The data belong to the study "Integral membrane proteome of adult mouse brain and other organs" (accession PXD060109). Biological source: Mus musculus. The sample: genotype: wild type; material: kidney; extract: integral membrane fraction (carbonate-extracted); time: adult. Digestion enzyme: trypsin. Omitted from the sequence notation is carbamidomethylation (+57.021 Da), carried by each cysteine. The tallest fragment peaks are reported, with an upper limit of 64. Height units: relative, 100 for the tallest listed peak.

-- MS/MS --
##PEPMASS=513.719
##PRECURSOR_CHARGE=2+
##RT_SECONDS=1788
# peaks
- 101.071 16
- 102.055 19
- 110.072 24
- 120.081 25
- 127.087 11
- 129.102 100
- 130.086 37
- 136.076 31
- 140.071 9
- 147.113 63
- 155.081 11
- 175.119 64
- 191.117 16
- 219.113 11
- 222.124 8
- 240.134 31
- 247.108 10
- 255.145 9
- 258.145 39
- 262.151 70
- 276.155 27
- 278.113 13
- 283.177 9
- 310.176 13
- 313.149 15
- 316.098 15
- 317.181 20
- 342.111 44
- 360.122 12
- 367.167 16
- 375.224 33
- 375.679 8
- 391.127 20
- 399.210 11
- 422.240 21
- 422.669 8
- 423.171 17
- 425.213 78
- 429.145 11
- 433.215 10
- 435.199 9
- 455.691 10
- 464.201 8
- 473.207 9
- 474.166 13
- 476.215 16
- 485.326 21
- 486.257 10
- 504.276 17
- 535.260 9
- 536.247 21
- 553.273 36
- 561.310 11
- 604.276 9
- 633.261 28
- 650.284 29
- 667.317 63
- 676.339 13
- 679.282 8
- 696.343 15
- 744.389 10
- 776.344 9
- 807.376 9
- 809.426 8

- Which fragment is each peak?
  {"175.119": "y1", "262.151": "y2", "425.213": "y3", "553.273": "y4", "667.317": "y5", "360.122": "b3", "474.166": "b4", "535.260": "y4-H2O", "536.247": "y4-NH3", "650.284": "y5-NH3", "342.111": "b3-H2O", "101.071": "imm(Q)", "136.076": "imm(Y)"}

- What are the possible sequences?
  1. [-17.0265]-QTM[+15.9949]NQYSR	secure, 99%

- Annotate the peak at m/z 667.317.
  The peak at m/z 667.317 comes from y5, that is, the last 5 residues (NQYSR), charge 1+.

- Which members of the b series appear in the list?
  b3 and b4.